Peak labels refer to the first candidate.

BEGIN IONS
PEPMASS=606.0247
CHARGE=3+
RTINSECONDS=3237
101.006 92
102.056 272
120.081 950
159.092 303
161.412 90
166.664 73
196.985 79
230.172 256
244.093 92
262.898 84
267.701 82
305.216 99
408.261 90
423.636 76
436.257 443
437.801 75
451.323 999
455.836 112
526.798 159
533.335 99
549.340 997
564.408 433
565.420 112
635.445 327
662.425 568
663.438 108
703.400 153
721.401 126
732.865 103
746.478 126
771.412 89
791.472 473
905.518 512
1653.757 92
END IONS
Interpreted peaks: imm(E) (102.056) | imm(F) (120.081) | EN internal (244.093) | intact tag (305.216) | a_1 (408.261) | b_1 (436.257) | y_1 (451.323) | b_2 (549.340) | y_2 (564.408) | y_3 (635.445) | b_3 (662.425) | y_4-H2O (746.478) | b_4 (791.472) | b_5 (905.518)
Best hit: (tmtpro)-MIIENFEALK(tmtpro)
Probability: 99%
Not ruled out: none close
PTMs: a TMTpro tag on the N-terminus and a TMTpro tag on K10
Error: +3.4 ppm
Matched intensity: 73%
Bond coverage: 8 of 9
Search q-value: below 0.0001
Observed mass: 1815.052 Da
Order not shown by the fragments: F6-E7

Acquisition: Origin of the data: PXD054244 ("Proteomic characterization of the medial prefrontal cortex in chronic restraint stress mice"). This sample is of Mus musculus origin. Sample details: material: medial prefrontal cortex. Enzyme: trypsin. Data were collected on Orbitrap Fusion Lumos.